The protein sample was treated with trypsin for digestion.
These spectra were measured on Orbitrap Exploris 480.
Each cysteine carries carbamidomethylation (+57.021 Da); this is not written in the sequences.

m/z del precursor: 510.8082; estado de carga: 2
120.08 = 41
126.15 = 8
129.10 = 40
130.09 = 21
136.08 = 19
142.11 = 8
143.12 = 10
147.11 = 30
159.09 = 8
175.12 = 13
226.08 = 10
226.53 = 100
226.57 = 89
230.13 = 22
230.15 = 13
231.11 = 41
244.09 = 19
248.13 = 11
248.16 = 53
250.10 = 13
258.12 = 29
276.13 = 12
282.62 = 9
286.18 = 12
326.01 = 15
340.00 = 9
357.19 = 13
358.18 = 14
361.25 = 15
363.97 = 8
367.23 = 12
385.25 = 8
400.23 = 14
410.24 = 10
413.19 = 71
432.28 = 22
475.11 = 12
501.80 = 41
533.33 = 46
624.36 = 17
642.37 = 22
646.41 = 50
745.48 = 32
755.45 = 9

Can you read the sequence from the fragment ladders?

Precursor m/z 510.8082 at 2+ works out to 1019.602 Da neutral mass.

Series: y; read from: C-terminus; start: water plus a proton (19.018):
y1 147.11: +128.09 = K
y2 248.16: +101.05 = T
y3 361.25: +113.09 = L/I
y4 432.28: +71.03 = A
y5 533.33: +101.05 = T
y6 646.41: +113.08 = L/I
y7 745.48: +99.07 = V
Step from the last y ion to MH+: 275.13 = possibly F + Q, or K + M(+15.99)

From these steps alone: [275.13 Da]VLTALTK. L is written for L/I.

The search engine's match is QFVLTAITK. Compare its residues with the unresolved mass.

275.13 = QF (calculated 275.127)
Its calculated mass is 1019.602 Da, and the precursor gives 1019.602.

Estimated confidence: 99%
Assigned peaks: y2 at 248.16; y6 at 646.41; y5 at 533.33; imm F at 120.08; prec-H2O(2+) at 501.80; y1-H2O at 129.10; y7 at 745.48; y1 at 147.11; b2-H2O at 258.12; b6-H2O at 642.37; y4 at 432.28; y1-NH3 at 130.09; y3 at 361.25; b3-NH3 at 358.18; b3-H2O at 357.19; y2-H2O at 230.15; b2 at 276.13; int LTA at 286.18; b7-H2O at 755.45; int VLTA at 385.25